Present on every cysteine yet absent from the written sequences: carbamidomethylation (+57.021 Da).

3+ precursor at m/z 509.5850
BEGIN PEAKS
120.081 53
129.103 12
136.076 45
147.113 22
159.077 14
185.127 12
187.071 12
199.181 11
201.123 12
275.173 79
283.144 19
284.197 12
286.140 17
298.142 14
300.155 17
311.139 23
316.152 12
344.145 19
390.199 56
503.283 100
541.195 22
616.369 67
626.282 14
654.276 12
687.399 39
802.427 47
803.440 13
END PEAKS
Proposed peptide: FYDDLADALLDGAK - very high
Modifications: none
Precursor error: +2.0 ppm
Matched intensity: 92%
Backbone bonds with an ion: 10 of 13
Species: Brucella abortus
Neutral mass: 1525.733 Da
Fragment ions: 147.113 = y1 | 275.173 = y3 | 390.199 = y4 | 503.283 = y5 | 616.369 = y6 | 687.399 = y7 | 802.427 = y8 | 311.139 = b2 | 541.195 = b4 | 654.276 = b5 | 129.103 = y1-H2O | 201.123 = y2-NH3 | 283.144 = a2 | 626.282 = a5 | 159.077 = int AD-CO | 185.127 = int LA | 187.071 = int AD | 286.140 = int LDG | 300.155 = int DLA | 344.145 = int DDL | 120.081 = Imm-F | 136.076 = Imm-Y

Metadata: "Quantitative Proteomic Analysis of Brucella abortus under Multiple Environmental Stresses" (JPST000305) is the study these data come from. The specimen is from Brucella abortus. Conditions of this sample: strain: 104-M; material: cells. Protein digestion was performed with trypsin. The mass spectrometer was Q Exactive.